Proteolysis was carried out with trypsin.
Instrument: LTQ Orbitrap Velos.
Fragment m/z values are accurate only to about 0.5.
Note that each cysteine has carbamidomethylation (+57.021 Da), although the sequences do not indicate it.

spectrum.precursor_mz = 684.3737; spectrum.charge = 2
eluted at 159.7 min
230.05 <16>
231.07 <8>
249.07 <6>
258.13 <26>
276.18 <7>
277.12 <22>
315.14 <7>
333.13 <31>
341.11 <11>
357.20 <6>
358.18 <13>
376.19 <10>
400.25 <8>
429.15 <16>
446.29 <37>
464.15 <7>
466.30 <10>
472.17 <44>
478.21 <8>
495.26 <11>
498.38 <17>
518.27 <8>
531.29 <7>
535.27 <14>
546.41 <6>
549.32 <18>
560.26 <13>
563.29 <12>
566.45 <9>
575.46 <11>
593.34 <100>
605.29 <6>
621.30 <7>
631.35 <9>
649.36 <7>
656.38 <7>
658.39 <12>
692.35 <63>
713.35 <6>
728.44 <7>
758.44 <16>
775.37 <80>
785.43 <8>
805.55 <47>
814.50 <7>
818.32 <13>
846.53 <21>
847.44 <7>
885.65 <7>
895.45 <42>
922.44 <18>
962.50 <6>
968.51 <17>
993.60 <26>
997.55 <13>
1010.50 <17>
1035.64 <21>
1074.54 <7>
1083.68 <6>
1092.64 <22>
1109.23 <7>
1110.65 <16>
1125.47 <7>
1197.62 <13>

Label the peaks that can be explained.
y2 276.18; y3 333.13; y4 446.29; y5 593.34; y6 692.35; y7 805.55; y8 968.51; y9 1083.68; y10 1197.62; b4 400.25; b5 563.29; b7 775.37; b8 922.44; b9 1035.64; b10 1092.64; y2-H2O 258.13; y3-H2O 315.14; y4-NH3 429.15; b6-H2O 658.39; b7-NH3 758.44; b10-H2O 1074.54; a5 535.27

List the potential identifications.
AVNDYLVFLGTR
P(correct): 99%